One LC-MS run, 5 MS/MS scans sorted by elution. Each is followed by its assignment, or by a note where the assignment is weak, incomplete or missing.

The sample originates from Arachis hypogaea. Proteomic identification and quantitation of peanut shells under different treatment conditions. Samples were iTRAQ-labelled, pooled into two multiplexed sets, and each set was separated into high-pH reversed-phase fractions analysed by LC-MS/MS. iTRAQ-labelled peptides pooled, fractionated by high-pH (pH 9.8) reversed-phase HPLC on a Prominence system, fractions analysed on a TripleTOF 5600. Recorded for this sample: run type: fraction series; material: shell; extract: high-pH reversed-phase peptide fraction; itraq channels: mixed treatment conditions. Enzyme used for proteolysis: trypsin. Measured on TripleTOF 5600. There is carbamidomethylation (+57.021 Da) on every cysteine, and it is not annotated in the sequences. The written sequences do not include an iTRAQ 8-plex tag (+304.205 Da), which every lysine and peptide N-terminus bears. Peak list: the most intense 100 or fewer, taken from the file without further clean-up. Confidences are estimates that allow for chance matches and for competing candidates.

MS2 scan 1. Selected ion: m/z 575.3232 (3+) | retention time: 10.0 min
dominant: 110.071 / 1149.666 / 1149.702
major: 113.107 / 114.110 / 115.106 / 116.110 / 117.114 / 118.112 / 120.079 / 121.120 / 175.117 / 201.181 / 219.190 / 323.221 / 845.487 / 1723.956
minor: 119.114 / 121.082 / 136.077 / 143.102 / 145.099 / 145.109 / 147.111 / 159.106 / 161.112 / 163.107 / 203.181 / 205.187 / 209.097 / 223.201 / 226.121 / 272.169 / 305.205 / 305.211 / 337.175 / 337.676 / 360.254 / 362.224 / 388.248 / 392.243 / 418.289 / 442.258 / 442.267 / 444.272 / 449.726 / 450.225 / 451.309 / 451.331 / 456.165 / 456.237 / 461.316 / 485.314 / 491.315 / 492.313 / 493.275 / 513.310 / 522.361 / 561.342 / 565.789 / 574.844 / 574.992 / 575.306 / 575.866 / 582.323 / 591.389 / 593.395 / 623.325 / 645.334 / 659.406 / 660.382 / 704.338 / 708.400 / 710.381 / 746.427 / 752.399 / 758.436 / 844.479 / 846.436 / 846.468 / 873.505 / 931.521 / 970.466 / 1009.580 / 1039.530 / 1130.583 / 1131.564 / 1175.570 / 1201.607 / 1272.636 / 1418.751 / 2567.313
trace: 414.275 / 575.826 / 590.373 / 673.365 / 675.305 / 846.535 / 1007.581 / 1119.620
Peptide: unidentified

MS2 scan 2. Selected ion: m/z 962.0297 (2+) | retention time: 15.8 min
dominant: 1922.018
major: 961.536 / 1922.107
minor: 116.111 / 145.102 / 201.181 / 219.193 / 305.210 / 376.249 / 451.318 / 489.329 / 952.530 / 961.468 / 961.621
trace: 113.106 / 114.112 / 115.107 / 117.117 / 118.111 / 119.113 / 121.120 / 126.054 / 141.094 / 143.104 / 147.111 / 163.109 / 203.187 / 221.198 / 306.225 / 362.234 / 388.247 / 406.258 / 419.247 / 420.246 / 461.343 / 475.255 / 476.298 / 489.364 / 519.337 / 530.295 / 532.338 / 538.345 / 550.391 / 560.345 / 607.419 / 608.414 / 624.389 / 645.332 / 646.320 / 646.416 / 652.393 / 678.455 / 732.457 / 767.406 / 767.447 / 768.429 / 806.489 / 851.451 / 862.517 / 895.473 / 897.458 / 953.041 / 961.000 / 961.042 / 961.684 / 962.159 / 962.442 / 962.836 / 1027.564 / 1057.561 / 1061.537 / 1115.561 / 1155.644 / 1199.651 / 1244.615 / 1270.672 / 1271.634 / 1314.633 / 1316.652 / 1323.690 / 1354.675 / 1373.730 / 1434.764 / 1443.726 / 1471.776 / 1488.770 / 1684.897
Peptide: ALYDQYGEAGVK with an M+1 precursor (confidence 99%)
Modifications: only the fixed ones
Bond coverage: 10 of 11
Taxon: Arachis hypogaea
What each peak is: 113.106 -> reporter ion; 114.112 -> reporter ion; 115.107 -> reporter ion; 116.111 -> reporter ion; 117.117 -> reporter ion; 118.111 -> reporter ion; 119.113 -> reporter ion; 121.120 -> reporter ion; 305.210 -> tag ion; 376.249 -> b1; 451.318 -> y1; 461.343 -> a2; 489.329 -> b2; 550.391 -> y2; 607.419 -> y3; 652.393 -> b3; 678.455 -> y4; 895.473 -> b5; 952.530 -> prec-H2O(2+); 1027.564 -> y7; 1115.561 -> b7; 1155.644 -> y8; 1244.615 -> b8; 1270.672 -> y9; 1354.675 -> b10-H2O

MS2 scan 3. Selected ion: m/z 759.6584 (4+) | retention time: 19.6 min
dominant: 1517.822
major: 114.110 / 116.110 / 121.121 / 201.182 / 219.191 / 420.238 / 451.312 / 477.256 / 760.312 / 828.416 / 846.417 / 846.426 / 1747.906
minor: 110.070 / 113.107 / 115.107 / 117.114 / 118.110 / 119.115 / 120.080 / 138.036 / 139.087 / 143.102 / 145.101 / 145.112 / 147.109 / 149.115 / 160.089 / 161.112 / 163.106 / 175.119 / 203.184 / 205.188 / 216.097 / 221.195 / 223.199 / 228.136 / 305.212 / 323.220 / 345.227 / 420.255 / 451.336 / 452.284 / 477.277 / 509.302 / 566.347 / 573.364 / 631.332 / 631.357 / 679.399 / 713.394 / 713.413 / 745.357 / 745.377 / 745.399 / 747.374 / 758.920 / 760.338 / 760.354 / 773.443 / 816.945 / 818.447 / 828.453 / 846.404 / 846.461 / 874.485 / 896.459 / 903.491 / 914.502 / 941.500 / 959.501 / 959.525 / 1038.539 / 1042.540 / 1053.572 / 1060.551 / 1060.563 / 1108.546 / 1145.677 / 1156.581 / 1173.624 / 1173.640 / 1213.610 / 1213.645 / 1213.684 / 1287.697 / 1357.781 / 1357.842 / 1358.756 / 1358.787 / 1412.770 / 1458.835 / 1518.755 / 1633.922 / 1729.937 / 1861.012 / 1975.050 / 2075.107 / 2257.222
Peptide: N(+0.98)GPGNTLTNLDSSTPDKFDK with an M+1 precursor (confidence 90%)
Modifications: deamidation on N1
Bond coverage: 17 of 19
Taxon: Arachis hypogaea
What each peak is: 113.107 -> reporter ion; 114.110 -> reporter ion; 115.107 -> reporter ion; 116.110 -> reporter ion; 117.114 -> reporter ion; 118.110 -> reporter ion; 119.115 -> reporter ion; 121.121 -> reporter ion; 305.212 -> tag ion; 420.238 -> b1; 451.312 -> y1; 477.256 -> b2; 566.347 -> y2; 573.364 -> y4(2+); 631.332 -> b4; 679.399 -> y6(2+); 713.413 -> y3; 745.377 -> b5; 773.443 -> y8(2+); 816.945 -> y9(2+); 828.416 -> b6-H2O; 846.426 -> b6; 874.485 -> y10(2+); 941.500 -> b7-H2O; 959.501 -> b7; 1038.539 -> y13(2+); 1042.540 -> b8-H2O; 1060.563 -> b8; 1156.581 -> b9-H2O; 1287.697 -> b10; 1357.781 -> y6; 1358.787 -> y6+i; 1458.835 -> y7; 1729.937 -> y10-H2O; 1747.906 -> y10; 1861.012 -> y11; 1975.050 -> y12

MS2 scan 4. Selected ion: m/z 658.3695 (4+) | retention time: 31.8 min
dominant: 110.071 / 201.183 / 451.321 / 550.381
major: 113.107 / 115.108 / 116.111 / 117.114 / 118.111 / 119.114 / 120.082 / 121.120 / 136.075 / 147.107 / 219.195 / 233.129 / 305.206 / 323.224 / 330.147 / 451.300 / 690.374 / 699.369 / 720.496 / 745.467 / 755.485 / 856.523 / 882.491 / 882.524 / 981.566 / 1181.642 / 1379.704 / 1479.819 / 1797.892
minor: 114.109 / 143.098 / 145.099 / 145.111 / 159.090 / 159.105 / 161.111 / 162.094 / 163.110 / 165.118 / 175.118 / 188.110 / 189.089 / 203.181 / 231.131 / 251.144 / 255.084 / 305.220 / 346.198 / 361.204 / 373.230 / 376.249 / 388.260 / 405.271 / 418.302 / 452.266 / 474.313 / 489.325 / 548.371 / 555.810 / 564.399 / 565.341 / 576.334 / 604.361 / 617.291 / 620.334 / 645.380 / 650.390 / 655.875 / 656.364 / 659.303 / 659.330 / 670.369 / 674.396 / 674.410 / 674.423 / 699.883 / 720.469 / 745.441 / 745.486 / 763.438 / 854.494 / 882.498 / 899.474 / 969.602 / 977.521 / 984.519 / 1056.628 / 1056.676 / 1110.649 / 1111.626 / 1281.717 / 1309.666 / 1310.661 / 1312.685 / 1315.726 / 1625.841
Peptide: AINAAHVEAESVEN(+0.98)GIGIVK (confidence 85%); else AINAAHVEAESVENGIGIVK with an M+1 precursor (confidence 5%)
The extra dalton could be deamidation or an isotope peak.
Modifications: deamidation on N14
Bond coverage: 15 of 19
Taxon: Arachis hypogaea
What each peak is (top candidate): 110.071 -> imm. H; 113.107 -> reporter ion; 114.109 -> reporter ion; 115.108 -> reporter ion; 116.111 -> reporter ion; 117.114 -> reporter ion; 118.111 -> reporter ion; 119.114 -> reporter ion; 121.120 -> reporter ion; 376.249 -> b1; 451.321 -> y1; 489.325 -> b2; 550.381 -> y2; 555.810 -> b8(2+); 674.410 -> b4; 690.374 -> b11-H2O(2+); 699.369 -> b11(2+); 720.496 -> y4; 745.441 -> b5; 882.498 -> b6; 981.566 -> b7; 984.519 -> b17(2+); 1181.642 -> b9; 1315.726 -> prec(2+); 1379.704 -> b11-H2O; 1625.841 -> b13; 1797.892 -> b15

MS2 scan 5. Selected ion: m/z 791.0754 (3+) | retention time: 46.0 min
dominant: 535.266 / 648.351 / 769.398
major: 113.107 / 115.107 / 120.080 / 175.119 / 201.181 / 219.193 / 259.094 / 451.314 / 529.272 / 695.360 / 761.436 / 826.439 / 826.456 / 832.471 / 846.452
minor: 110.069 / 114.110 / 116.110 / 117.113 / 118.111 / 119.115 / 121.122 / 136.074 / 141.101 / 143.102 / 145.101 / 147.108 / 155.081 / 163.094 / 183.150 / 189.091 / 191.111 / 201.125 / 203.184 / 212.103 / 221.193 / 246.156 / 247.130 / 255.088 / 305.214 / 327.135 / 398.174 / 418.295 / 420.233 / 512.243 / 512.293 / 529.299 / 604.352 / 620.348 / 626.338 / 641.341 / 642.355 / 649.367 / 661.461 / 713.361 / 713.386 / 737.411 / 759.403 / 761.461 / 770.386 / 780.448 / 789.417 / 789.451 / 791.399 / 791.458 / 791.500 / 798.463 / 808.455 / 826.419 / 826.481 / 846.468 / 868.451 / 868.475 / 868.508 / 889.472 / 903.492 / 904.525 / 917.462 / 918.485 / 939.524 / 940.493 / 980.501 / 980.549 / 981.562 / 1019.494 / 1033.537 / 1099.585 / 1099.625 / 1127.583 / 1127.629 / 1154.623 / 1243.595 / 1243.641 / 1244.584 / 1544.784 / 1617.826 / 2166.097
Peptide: SSFSLPGFPNDAGFLPGEAR with an M+1 precursor (confidence 99%)
Modifications: only the fixed ones
Bond coverage: 11 of 19
What each peak is: 113.107 -> reporter ion; 114.110 -> reporter ion; 115.107 -> reporter ion; 116.110 -> reporter ion; 117.113 -> reporter ion; 118.111 -> reporter ion; 119.115 -> reporter ion; 121.122 -> reporter ion; 175.119 -> y1; 246.156 -> y2; 305.214 -> tag ion; 512.243 -> y5-NH3; 529.272 -> y5; 626.338 -> b3; 642.355 -> y6; 695.360 -> b4-H2O; 713.386 -> b4; 789.417 -> y7; 798.463 -> a5; 808.455 -> b5-H2O; 826.456 -> b5; 846.452 -> y8; 980.549 -> b7; 1127.583 -> b8; 1243.595 -> y12